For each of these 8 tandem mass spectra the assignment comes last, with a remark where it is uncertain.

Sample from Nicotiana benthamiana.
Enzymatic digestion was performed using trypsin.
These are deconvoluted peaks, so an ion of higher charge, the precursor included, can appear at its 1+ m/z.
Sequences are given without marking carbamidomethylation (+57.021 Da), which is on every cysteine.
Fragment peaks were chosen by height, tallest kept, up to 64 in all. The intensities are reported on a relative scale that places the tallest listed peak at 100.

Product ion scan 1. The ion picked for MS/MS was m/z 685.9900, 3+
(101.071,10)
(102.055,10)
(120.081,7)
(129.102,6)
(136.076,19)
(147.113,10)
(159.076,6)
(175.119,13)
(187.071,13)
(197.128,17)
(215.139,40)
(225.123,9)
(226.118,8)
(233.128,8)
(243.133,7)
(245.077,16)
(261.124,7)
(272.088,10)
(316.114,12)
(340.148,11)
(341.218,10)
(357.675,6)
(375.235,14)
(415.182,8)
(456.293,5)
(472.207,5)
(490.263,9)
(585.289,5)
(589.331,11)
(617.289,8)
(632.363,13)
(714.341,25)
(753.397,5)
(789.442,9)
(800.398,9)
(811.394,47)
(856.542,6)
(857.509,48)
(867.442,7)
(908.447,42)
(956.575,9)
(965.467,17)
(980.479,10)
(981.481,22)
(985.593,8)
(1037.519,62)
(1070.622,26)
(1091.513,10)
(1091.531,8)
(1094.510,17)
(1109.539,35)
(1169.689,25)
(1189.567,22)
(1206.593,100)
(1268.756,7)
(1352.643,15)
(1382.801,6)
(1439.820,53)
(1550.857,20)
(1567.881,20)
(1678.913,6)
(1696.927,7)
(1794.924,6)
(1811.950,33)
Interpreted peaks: no ion series assigned
Top candidate: no confident match

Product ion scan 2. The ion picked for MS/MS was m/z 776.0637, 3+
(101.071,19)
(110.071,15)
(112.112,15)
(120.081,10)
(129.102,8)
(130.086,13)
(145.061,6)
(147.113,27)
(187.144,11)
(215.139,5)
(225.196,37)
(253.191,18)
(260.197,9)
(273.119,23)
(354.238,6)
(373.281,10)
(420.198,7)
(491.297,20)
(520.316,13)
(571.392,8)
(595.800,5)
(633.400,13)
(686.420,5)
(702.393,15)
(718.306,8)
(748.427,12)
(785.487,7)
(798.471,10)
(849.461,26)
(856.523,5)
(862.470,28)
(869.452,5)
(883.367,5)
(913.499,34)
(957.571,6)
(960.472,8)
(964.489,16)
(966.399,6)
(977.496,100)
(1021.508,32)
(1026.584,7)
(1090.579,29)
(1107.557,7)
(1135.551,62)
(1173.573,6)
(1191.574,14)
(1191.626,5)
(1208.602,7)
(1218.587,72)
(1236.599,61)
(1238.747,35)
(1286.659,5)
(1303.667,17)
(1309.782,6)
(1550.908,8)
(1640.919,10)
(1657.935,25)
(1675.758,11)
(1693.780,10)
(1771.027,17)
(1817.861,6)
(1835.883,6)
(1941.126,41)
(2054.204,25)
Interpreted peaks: 147.113 -> y1+ | 260.197 -> y2+ | 373.281 -> y3+ | 187.144 -> y3++ | 1236.599 -> y10+ | 798.471 -> b7+ | 1090.579 -> b9+ | 1303.667 -> b11+ | 129.102 -> y1-H2O+ | 130.086 -> y1-NH3+ | 1218.587 -> y10-H2O+ | 1286.659 -> b11-NH3+ | 1693.780 -> b14-NH3+ | 101.071 -> immonium Q
Top candidate: SQARKNIQ(+0.98)YNVEDYENIIK
Match probability: 0.25
Other candidates: SQARKN(+0.98)IQYNVEDYENIIK, 0.05

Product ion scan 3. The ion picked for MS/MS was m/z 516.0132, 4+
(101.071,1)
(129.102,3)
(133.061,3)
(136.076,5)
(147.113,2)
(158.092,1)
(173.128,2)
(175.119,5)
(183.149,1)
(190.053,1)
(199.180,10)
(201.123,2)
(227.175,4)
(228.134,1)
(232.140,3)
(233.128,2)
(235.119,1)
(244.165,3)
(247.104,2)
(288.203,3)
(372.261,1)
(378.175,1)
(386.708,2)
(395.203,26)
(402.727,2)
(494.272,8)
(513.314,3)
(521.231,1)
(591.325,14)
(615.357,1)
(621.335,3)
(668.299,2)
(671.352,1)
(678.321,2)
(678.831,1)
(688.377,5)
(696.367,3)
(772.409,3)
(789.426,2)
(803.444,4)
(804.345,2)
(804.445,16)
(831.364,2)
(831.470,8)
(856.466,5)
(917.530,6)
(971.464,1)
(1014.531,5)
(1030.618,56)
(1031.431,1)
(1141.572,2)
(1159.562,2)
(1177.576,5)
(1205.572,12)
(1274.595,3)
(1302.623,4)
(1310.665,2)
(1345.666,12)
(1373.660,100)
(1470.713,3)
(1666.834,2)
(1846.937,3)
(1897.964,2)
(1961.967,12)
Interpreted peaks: no ion series assigned
Top candidate: unknown

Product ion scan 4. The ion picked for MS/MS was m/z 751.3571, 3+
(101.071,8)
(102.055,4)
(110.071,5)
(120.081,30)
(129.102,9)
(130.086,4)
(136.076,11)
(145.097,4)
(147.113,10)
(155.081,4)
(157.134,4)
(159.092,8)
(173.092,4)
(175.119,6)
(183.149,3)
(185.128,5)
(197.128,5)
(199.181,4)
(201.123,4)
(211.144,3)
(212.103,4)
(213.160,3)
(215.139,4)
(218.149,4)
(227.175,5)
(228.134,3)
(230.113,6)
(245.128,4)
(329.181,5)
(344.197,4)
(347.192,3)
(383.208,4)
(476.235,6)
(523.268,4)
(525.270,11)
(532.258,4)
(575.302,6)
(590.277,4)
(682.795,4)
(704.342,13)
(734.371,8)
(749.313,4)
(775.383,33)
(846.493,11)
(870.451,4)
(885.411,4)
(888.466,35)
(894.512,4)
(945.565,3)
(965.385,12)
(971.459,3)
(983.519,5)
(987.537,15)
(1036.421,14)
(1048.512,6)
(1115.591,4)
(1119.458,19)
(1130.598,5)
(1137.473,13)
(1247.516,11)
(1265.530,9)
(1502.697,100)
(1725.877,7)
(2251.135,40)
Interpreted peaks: 147.113 -> y1+ | 218.149 -> y2+ | 347.192 -> y3+ | 476.235 -> y4+ | 575.302 -> y5+ | 704.342 -> y6+ | 775.383 -> y7+ | 888.466 -> y8+ | 987.537 -> y9+ | 1115.591 -> y10+ | 532.258 -> b4+ | 749.313 -> b6+ | 965.385 -> b8+ | 1036.421 -> b9+ | 1137.473 -> b10+ | 1265.530 -> b11+ | 130.086 -> y1-NH3+ | 201.123 -> y2-NH3+ | 329.181 -> y3-H2O+ | 870.451 -> y8-H2O+ | 1119.458 -> b10-H2O+ | 1247.516 -> b11-H2O+ | 129.102 -> a1+ | 145.097 -> internal AT-CO | 155.081 -> internal AT-H2O | 157.134 -> internal LA-CO | 173.092 -> internal AT | 185.128 -> internal LA | 212.103 -> internal TQ-H2O | 213.160 -> internal VL | 228.134 -> internal QV | 230.113 -> internal TQ | 101.071 -> immonium Q | 102.055 -> immonium E | 120.081 -> immonium F
Top candidate: (+43.01)-LPMFGCTDATQVLAEVEEAK
Match probability: 0.60
Other candidates: n/a

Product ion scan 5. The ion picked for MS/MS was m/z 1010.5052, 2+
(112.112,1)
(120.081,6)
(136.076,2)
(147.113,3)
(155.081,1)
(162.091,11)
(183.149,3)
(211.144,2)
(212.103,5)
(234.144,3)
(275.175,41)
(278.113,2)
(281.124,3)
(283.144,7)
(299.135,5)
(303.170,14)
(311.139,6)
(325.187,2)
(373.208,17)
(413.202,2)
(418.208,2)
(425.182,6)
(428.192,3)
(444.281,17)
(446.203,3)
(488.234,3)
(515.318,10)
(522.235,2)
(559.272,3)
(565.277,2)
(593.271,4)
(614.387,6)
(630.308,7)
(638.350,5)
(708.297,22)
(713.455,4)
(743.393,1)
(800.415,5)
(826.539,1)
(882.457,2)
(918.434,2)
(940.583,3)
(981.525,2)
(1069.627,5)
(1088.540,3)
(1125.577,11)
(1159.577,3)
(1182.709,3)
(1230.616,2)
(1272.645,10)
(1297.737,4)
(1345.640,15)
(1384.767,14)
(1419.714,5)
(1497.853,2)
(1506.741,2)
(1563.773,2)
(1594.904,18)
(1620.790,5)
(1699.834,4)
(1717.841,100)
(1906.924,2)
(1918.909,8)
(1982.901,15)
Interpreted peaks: 147.113 -> y1+ | 373.208 -> y3+ | 488.234 -> y4+ | 559.272 -> y5+ | 630.308 -> y6+ | 743.393 -> y7+ | 800.415 -> y8+ | 1125.577 -> y11+ | 1272.645 -> y12+ | 1419.714 -> y13+ | 1506.741 -> y14+ | 1563.773 -> y15+ | 1620.790 -> y16+ | 1717.841 -> y17+ | 303.170 -> b2+ | 1699.834 -> y17-H2O+ | 112.112 -> a1+ | 275.175 -> a2+ | 155.081 -> internal PG | 183.149 -> internal PL-CO | 211.144 -> internal PL | 212.103 -> internal PGG | 299.135 -> internal PGGS | 446.203 -> internal PGGSF | 593.271 -> internal PGGSFF | 120.081 -> immonium F | 136.076 -> immonium Y
Top candidate: (+26.02)-LYPGGSFFDPLGLAADPEK
Match probability: 0.80
Other candidates: n/a

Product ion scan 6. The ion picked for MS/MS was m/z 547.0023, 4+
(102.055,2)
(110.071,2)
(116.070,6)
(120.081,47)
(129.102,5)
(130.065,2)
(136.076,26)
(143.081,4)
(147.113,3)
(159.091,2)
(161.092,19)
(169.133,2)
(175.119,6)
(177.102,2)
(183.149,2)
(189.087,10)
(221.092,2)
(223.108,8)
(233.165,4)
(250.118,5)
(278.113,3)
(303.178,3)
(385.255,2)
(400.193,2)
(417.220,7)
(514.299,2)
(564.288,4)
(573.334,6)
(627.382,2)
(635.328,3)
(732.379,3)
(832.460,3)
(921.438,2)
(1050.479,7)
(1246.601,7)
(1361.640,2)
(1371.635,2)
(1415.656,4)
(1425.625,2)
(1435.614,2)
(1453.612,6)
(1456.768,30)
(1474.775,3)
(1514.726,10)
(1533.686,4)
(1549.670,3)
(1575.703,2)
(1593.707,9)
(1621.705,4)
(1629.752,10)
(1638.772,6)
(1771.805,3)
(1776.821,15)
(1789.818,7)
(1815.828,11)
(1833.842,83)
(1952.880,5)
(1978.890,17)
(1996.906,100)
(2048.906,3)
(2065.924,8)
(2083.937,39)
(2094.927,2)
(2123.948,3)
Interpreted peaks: no ion series assigned
Top candidate: unknown

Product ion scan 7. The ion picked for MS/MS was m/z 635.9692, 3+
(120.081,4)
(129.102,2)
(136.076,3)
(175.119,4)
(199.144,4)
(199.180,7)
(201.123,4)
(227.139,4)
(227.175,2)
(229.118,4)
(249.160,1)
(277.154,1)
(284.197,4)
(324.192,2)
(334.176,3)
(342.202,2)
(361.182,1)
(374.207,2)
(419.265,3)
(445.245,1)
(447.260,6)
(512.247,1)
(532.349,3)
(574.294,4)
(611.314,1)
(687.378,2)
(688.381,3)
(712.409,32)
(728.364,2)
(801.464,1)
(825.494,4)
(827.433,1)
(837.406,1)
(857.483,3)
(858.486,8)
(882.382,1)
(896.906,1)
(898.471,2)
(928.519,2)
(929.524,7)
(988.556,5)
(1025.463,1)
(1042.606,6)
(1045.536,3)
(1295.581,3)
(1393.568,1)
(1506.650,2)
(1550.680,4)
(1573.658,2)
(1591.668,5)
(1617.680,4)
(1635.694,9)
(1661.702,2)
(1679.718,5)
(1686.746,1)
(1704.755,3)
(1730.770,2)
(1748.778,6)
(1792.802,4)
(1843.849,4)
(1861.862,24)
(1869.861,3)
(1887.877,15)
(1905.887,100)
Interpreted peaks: 175.119 -> y1+ | 512.247 -> y4+ | 611.314 -> y5+ | 1550.680 -> y13+ | 1679.718 -> y14+ | 1792.802 -> y15+ | 896.906 -> y15++ | 227.175 -> b2+ | 1295.581 -> b11+ | 1661.702 -> y14-H2O+ | 199.180 -> a2+ | 1905.887 -> parent+ | 136.076 -> immonium Y
Top candidate: LLELSSTWTPEVSSYR with a calcium ion in place of two protons (+37.947 Da) (unlocalised)
Match probability: 0.40
Other candidates: n/a

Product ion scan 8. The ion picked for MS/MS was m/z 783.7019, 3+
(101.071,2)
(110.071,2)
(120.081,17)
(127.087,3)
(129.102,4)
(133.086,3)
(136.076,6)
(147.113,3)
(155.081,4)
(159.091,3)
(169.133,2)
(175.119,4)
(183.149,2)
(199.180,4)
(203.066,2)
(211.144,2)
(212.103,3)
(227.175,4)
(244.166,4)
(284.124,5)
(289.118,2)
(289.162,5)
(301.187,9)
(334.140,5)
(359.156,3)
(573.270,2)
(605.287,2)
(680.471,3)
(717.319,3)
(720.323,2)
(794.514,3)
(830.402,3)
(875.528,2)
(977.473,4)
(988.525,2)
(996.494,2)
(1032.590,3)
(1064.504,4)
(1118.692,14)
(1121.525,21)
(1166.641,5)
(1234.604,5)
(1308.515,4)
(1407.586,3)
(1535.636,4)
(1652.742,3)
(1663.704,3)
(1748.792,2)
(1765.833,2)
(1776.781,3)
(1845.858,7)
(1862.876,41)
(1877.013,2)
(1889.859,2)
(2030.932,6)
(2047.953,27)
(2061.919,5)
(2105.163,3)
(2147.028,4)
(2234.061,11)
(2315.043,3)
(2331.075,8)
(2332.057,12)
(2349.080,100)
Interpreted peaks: 175.119 -> y1+ | 289.162 -> y2+ | 720.323 -> y12++ | 1652.742 -> y14+ | 1765.833 -> y15+ | 1862.876 -> y16+ | 2047.953 -> y18+ | 2147.028 -> y19+ | 2234.061 -> y20+ | 203.066 -> b2+ | 359.156 -> b4+ | 1308.515 -> b12+ | 1407.586 -> b13+ | 1535.636 -> b14+ | 1663.704 -> b15+ | 1776.781 -> b16+ | 1889.859 -> b17+ | 1748.792 -> y15-NH3+ | 1845.858 -> y16-NH3+ | 2030.932 -> y18-NH3+ | 284.124 -> b3-H2O+ | 2349.080 -> parent+ | 101.071 -> immonium Q
Top candidate: DSVGQPINVACEVQQLLGNNR with a calcium ion in place of two protons (+37.947 Da) (unlocalised)
Match probability: 0.90
Other candidates: n/a